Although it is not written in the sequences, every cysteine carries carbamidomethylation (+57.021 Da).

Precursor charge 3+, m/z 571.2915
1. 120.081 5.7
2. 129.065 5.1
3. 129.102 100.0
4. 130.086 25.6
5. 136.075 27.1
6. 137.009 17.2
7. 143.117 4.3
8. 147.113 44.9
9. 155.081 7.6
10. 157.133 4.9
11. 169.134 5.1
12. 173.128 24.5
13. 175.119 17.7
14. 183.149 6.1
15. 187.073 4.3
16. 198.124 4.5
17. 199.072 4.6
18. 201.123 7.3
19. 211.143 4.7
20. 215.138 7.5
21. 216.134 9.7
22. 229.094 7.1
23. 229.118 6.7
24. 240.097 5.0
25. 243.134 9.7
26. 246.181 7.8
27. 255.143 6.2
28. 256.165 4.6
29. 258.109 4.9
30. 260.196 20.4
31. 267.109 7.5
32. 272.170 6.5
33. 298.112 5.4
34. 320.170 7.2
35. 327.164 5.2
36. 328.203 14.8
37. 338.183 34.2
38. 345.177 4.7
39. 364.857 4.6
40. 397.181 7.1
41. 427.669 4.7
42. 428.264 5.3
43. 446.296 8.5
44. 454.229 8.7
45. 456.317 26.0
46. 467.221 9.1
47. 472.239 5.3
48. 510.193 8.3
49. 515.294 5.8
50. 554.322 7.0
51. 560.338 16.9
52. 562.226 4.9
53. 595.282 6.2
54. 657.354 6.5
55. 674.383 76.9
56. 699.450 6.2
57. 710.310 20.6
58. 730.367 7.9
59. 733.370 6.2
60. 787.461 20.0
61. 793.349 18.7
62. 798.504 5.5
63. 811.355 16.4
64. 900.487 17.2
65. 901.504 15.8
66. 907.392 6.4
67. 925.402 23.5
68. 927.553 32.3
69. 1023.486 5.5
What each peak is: y(1) (147.113); y(2) (260.196); y(4) (446.296); y(5) (560.338); y(6) (674.383); y(7) (787.461); y(8) (901.504); b(2) (201.123); b(3) (338.183); b(4) (467.221); b(5) (595.282); b(6) (710.310); b(7) (811.355); b(8) (925.402); y(1)-H2O (129.102); y(1)-NH3 (130.086); y(4)-NH3²⁺ (215.138); y(6)-NH3 (657.354); b(3)-H2O (320.170); b(7)-H2O (793.349); b(7)-H2O²⁺ (397.181); b(8)-H2O (907.392); a(2) (173.128); NN internal (229.094); EQ-H2O internal (240.097); EQ internal (258.109); HE internal (267.109); HEQD internal (510.193)
Best hit: SIHEQDTNINNSVLK - 0.99
Modifications: none | Formula: C71H118N22O27 | Theoretical neutral mass: 1710.8537 Da | Error: -0.6 ppm
Another precursor seems to contribute: SKEQLTPLVK (2+, m/z 571.84): b(2) (216.134); y(2) (246.181); b(3) (345.177); y(4) (456.317); y(7) (798.504); y(8) (927.553)

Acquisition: Species in the dataset: Macaca mulatta and Rattus norvegicus. Conditions of this sample: material: dorsolateral prefrontal cortex; time: 19.5 years of age; age group: aged, low tau phosphorylation; extract: heat-stable fraction, total lysate (unenriched). The protease used was trypsin. These spectra were measured on Q Exactive.